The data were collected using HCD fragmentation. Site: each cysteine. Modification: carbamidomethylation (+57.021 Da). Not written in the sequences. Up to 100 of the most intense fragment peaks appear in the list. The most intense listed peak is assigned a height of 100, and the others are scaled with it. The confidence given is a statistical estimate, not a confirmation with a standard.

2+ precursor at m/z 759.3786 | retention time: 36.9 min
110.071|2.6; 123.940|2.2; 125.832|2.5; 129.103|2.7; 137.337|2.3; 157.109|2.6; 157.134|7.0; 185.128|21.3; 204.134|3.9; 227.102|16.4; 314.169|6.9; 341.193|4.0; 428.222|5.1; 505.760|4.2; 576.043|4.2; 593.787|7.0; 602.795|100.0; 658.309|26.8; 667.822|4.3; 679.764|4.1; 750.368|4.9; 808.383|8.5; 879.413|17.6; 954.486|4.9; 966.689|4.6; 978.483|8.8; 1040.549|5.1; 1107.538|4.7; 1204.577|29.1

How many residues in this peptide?
Number of residues: 14.

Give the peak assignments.
* 602.795 = y11(2+)
* 1204.577 = y11
* 658.309 = y12-18(2+)
* 185.128 = b2
* 879.413 = y8
* 227.102 = internal EP
* 978.483 = y9
* 808.383 = y7
* 593.787 = y11-18(2+)
* 157.134 = a2
* 314.169 = b3
* 428.222 = y4
* 750.368 = parent-18(2+)
* 1107.538 = y10
* 341.193 = y3
* 204.134 = y2
* 129.103 = y1-18
* 110.071 = imm H

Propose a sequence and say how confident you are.
LAEPEVAGHWSHGK
Assignment confidence: 0.99